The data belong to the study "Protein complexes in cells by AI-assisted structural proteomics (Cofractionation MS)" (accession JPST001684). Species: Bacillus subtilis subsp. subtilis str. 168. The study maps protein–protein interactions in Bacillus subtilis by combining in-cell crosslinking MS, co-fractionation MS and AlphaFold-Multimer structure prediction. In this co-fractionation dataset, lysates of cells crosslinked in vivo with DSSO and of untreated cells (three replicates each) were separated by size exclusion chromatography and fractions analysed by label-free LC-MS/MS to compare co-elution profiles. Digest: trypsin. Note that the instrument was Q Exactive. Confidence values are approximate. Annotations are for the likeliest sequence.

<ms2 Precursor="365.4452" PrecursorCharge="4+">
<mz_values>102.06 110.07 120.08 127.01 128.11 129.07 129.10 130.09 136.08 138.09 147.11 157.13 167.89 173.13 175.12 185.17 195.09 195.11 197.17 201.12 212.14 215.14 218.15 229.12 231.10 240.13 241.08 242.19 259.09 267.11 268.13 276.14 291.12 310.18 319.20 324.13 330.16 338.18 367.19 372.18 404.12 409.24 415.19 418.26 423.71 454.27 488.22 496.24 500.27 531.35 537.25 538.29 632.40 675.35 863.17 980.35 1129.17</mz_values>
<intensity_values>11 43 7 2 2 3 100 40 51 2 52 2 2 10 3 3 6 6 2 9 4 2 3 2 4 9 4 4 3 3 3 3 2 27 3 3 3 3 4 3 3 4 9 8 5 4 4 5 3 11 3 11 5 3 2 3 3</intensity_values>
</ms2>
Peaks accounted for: y1 at 147.11; y2 at 310.18; y3 at 409.24; y4 at 538.29; y5 at 675.35; y5++ at 338.18; y7++ at 423.71; b2 at 242.19; b4 at 500.27; y1-H2O at 129.10; y1-NH3 at 130.09; internal GH at 195.09; internal EV-CO at 201.12; internal EV at 229.12; internal EE-CO at 231.10; internal EE-H2O at 241.08; internal EE at 259.09; internal HE at 267.11; internal GHE at 324.13; internal EEL at 372.18; Imm-E at 102.06; Imm-H at 110.07; Imm-Y at 136.08
Peptide call: IKEELNGHEVYK
How sure: 99%
Mods: none | Molecular formula: C65H103N17O21 | Theoretical neutral mass: 1457.7514 Da | Precursor error: +0.2 ppm | Intensity explained: 74% | Cleavages seen: 8 of 11 | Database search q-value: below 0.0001 | Protein: Gluconokinase (gntK, P12011) | Protein's organism: Bacillus subtilis | Observed mass: 1457.752 Da | Residues the ladder does not order: I1-K2, N6-G7